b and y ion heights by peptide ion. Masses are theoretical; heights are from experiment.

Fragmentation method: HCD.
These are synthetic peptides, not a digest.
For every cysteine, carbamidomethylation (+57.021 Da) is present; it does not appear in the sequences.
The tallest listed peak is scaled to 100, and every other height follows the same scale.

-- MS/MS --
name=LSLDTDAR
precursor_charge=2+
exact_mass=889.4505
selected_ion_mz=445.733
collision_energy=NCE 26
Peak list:
175.119 2 (y1)
201.123 45 (b2)
246.156 36 (y2)
345.674 6 (y6(2+))
361.183 5 (y3)
389.190 1 (y7(2+))
429.234 2 (b4)
462.231 32 (y4)
577.258 71 (y5)
690.342 100 (y6)
777.374 88 (y7)

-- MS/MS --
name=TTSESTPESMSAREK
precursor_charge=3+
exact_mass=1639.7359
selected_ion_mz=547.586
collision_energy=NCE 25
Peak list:
203.103 17 (b2)
404.703 1 (y7(2+))
517.750 7 (y9(2+))
568.274 4 (y10(2+))
590.326 2 (y5)
611.790 14 (y11(2+))
676.312 9 (y12(2+))
719.828 100 (y13(2+))
770.351 7 (y14(2+))
808.398 1 (y7)
1034.494 3 (y9)

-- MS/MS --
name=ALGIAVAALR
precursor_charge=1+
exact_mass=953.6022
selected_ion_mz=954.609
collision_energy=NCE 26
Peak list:
175.119 100 (y1)
242.150 12 (b3)
288.203 12 (y2)
355.234 14 (b4)
359.240 10 (y3)
426.271 29 (b5)
430.277 13 (y4)
525.340 33 (b6)
596.377 34 (b7)
667.414 55 (b8)
770.488 9 (y8)
780.498 25 (b9)

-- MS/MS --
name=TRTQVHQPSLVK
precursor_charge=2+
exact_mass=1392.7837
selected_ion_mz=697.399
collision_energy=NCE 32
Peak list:
147.113 27 (y1)
246.181 26 (y2)
258.156 5 (b2)
359.265 10 (y3)
362.198 6 (b6(2+))
426.228 58 (b7(2+))
446.297 5 (y4)
474.754 4 (b8(2+))
487.262 4 (b4)
518.270 66 (b9(2+))
543.350 70 (y5)
574.812 63 (b10(2+))
586.331 15 (b5)
624.346 47 (b11(2+))
671.409 6 (y6)
723.390 46 (b6)
808.468 11 (y7)
851.448 100 (b7)
1035.533 7 (b9)
1136.642 4 (y10)
1148.617 17 (b10)
1247.686 8 (b11)

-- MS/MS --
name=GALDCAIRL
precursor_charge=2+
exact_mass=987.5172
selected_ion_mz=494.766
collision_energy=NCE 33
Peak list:
129.066 8 (b2)
242.150 7 (b3)
288.203 16 (y2)
316.681 4 (y5(2+))
357.177 3 (b4)
374.195 1 (y6(2+))
401.287 11 (y3)
430.737 2 (y7(2+))
472.324 24 (y4)
632.355 61 (y5)
747.382 100 (y6)
860.466 23 (y7)

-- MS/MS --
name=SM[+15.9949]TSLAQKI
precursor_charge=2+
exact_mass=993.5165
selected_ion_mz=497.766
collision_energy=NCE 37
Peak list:
132.102 9 (y1)
235.075 93 (b2)
260.197 100 (y2)
336.122 18 (b3)
388.255 19 (y3)
423.154 4 (b4)
432.218 2 (b8(2+))
459.293 43 (y4)
536.238 2 (b5)
572.377 18 (y5)
607.276 3 (b6)
659.409 31 (y6)
760.456 41 (y7)

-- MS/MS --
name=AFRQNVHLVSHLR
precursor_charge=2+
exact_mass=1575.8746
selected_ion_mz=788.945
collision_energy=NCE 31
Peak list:
175.119 100 (y1)
219.113 5 (b2)
288.203 13 (y2)
375.214 36 (b3)
425.262 10 (y3)
427.225 12 (b7(2+))
483.767 7 (b8(2+))
503.272 10 (b4)
512.294 26 (y4)
533.301 11 (b9(2+))
576.817 13 (b10(2+))
601.841 7 (y10(2+))
611.362 17 (y5)
617.315 9 (b5)
645.347 28 (b11(2+))
679.892 11 (y11(2+))
701.889 28 (b12(2+))
716.384 13 (b6)
724.446 21 (y6)
853.443 11 (b7)
861.505 42 (y7)
960.574 19 (y8)
966.527 13 (b8)
1065.595 30 (b9)
1074.617 22 (y9)
1152.627 14 (b10)
1202.675 44 (y10)
1289.686 16 (b11)
1402.770 40 (b12)

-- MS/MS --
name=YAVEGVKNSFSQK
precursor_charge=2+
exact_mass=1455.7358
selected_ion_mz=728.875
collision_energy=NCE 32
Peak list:
147.113 22 (y1)
235.108 100 (b2)
275.171 9 (y2)
334.176 26 (b3)
362.203 22 (y3)
463.219 9 (b4)
497.769 13 (y9(2+))
509.272 9 (y4)
520.240 13 (b5)
562.291 26 (y10(2+))
596.304 13 (y5)
611.825 43 (y11(2+))
619.309 9 (b6)
647.344 26 (y12(2+))
710.347 35 (y6)
838.442 39 (y7)
861.446 4 (b8)
937.510 9 (y8)
948.479 9 (b9)
994.532 52 (y9)
1123.574 43 (y10)
1182.579 9 (b11)
1222.643 17 (y11)
1310.638 4 (b12)